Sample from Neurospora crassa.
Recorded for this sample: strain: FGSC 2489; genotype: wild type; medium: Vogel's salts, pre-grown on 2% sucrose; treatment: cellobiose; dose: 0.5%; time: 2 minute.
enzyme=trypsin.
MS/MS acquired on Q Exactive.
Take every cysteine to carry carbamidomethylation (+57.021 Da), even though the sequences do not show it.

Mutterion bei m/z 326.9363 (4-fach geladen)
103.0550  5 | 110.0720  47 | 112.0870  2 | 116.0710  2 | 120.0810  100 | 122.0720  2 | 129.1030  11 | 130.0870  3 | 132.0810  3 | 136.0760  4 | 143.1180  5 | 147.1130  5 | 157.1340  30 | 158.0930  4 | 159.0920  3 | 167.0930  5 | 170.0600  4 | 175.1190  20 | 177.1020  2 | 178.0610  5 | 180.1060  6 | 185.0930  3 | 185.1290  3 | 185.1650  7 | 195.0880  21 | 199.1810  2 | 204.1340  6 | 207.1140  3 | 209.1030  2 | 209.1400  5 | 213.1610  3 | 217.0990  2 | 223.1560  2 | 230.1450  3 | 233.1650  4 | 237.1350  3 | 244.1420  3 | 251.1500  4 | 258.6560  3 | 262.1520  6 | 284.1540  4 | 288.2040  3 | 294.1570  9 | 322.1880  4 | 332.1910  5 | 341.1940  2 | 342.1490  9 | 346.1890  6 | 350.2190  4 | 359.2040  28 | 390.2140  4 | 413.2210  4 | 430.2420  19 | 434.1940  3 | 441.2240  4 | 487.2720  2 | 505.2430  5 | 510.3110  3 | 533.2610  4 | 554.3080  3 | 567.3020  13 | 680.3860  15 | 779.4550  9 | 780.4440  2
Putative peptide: AIFGHVLHAPSR (0.99)
Formula: C60H93N19O14
Monoisotopic mass: 1303.7149 Da
Precursor mass error: +0.9 ppm
Cleavages seen: 9 of 11
Species: Neurospora crassa
Stretches of unproven order: A1-I2, G4-H5
Peaks accounted for: F immonium at 120.0810, H immonium at 110.0720, a2 at 157.1340, y3 at 359.2040, GH internal at 195.0880, y1 at 175.1190, y4 at 430.2420, y6 at 680.3860, y5 at 567.3020, GHV internal at 294.1570, y7 at 779.4550, VL-28 internal at 185.1650, y2 at 262.1520, y3^2+ at 180.1060, GH-28 internal at 167.0930, HV-28 internal at 209.1400, LH internal at 251.1500, y5^2+ at 284.1540, HVL internal at 350.2190, FGHV internal at 441.2240, y1-17 at 158.0930, LHA internal at 322.1880, y2-18 at 244.1420, b2 at 185.1290, VL internal at 213.1610, HV internal at 237.1350, y4-17^2+ at 207.1140, PS internal at 185.0930, y3-18 at 341.1940, LH-28 internal at 223.1560, R-17 immonium at 112.0870, y9^2+ at 487.2720, HA internal at 209.1030